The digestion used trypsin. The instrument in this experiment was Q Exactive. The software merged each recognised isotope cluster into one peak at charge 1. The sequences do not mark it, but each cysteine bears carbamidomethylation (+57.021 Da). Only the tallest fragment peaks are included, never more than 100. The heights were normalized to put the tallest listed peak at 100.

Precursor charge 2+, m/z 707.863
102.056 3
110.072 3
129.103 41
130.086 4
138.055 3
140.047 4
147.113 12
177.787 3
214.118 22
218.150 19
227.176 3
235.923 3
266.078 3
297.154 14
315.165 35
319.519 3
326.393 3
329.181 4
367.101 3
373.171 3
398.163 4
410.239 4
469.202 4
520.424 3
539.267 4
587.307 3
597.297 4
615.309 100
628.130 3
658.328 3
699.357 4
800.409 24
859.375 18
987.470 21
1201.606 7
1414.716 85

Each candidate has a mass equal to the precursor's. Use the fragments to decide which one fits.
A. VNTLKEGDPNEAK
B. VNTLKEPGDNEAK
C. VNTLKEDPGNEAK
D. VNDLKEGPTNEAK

Candidate C: VNTLKEDPGNEAK. Matching the b and y ions to the spectrum gives 8 for A, 8 for B, 10 for C and 6 for D.

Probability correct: 99%
Fragment assignments:
m/z 147.113: y1
m/z 218.150: y2
m/z 615.309: y6
m/z 859.375: y8
m/z 987.470: y9
m/z 1201.606: y11
m/z 658.328: y12²⁺
m/z 214.118: b2
m/z 315.165: b3
m/z 800.409: b7
m/z 129.103: y1-H2O
m/z 130.086: y1-NH3
m/z 329.181: y3-H2O
m/z 597.297: y6-H2O
m/z 297.154: b3-H2O
m/z 410.239: b4-H2O
m/z 699.357: precursor-NH3²⁺
m/z 1414.716: precursor
m/z 373.171: int. KED
m/z 398.163: int. PGNE
m/z 469.202: int. PGNEA
m/z 102.056: imm(E)